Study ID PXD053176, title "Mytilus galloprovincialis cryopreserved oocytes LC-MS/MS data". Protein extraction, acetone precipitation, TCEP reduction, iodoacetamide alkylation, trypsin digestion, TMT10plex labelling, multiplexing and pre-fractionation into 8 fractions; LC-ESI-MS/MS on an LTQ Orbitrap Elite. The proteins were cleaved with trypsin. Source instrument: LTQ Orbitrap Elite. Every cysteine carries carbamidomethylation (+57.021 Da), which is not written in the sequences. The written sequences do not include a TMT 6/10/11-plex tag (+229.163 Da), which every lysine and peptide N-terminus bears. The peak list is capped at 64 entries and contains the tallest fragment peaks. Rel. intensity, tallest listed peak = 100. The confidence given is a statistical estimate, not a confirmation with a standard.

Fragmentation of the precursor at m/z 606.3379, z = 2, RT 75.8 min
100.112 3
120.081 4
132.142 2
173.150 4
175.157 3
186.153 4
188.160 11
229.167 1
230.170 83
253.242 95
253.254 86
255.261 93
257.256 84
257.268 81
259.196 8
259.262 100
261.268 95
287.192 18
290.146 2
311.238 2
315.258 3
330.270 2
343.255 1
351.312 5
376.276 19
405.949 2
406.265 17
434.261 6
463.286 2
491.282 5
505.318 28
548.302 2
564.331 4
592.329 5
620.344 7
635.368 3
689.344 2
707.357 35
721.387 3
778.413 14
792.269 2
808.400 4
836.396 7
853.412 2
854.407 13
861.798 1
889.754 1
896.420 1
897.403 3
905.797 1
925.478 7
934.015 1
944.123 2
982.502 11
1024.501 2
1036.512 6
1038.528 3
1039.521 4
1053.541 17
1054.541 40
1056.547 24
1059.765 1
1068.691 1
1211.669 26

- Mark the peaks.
  376.276 → y1 +K
505.318 → y2 +E
620.344 → y3 +D
721.387 → y4 +T
778.413 → y5 +G
925.478 → y6 +F
287.192 → b1 +G
434.261 → b2 +F
491.282 → b3 +G
592.329 → b4 +T
707.357 → b5 +D
836.396 → b6 +E
689.344 → b5-H2O
259.196 → a1
406.265 → a2
463.286 → a3
564.331 → a4
808.400 → a6
1211.669 → precursor
120.081 → imm F
230.170 → tag ion

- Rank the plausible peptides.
  GFGTDEK [99%]

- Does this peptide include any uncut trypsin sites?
  No missed cleavages.

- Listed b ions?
  b1, b2, b3, b4, b5 and b6.